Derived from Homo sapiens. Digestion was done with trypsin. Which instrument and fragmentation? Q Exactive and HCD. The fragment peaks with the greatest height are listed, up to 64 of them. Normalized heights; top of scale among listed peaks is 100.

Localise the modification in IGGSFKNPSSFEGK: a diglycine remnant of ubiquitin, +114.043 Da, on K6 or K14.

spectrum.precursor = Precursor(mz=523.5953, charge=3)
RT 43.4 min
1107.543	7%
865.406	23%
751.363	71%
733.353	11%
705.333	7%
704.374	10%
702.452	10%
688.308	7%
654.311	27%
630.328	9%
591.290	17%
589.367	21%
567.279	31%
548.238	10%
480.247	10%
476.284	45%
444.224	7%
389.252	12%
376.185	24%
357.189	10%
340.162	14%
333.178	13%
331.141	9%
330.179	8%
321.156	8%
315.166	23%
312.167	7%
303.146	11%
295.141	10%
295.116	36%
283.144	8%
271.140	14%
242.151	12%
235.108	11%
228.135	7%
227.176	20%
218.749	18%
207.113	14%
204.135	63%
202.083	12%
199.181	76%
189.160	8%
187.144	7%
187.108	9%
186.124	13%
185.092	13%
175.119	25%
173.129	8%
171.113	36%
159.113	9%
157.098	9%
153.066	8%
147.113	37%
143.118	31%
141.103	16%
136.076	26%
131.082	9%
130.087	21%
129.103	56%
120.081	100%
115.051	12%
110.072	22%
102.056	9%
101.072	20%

The observation of y1 at 147.113, y2 at 204.135 and y7 at 751.363 is consistent with K6 and inconsistent with K14. K6 is the modified position, so the peptide reads IGGSFK(gg)NPSSFEGK.

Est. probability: 99%
Peak assignments: Imm-E 102.056 | internal-GG 115.051 | Imm-F 120.081 | y1-H2O 129.103 | y1-NH3 130.087 | a2 143.118 | y1 147.113 | internal-PS-CO 157.098 | b2 171.113 | internal-PS 185.092 | y2-H2O 186.124 | y2-NH3 187.108 | internal-GGS 202.083 | y2 204.135 | internal-SF-CO 207.113 | b3 228.135 | internal-SF 235.108 | b4 315.166 | y3 333.178 | internal-K(gg)N 357.189 | y7(2+) 376.185 | b5-H2O 444.224 | y4 480.247 | internal-PSSFE 548.238 | y5 567.279 | internal-SFK(gg)N 591.290 | y6 654.311 | b6 704.374 | y7-H2O 733.353 | y7 751.363 | y8 865.406 | y9 1107.543